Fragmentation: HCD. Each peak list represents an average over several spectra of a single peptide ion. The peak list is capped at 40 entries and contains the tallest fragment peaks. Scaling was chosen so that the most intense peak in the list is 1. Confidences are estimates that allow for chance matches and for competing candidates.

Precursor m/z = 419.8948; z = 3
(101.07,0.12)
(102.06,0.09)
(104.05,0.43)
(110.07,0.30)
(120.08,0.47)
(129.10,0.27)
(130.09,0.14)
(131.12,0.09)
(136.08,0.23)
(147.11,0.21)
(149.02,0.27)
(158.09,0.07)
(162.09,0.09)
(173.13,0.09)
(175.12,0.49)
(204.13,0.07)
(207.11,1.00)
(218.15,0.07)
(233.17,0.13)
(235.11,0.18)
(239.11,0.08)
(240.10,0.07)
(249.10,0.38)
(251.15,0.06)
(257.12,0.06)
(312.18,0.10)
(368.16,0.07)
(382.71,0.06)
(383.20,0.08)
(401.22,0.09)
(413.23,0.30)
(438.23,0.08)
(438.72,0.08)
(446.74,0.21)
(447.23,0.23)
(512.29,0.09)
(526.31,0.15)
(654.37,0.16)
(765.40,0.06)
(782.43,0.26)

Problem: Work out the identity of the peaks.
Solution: {"175.12": "y1", "312.18": "y2", "413.23": "y3", "526.31": "y4", "654.37": "y5", "782.43": "y6", "512.29": "y8++", "235.11": "b2", "158.09": "y1-NH3", "765.40": "y6-NH3", "382.71": "y6-H2O++", "383.20": "y6-NH3++", "446.74": "y7-H2O++", "447.23": "y7-NH3++", "239.11": "int. TH", "257.12": "int. QQ", "101.07": "immonium Q", "110.07": "immonium H", "120.08": "immonium F"}

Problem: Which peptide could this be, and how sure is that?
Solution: SFIQQQITHR - 0.99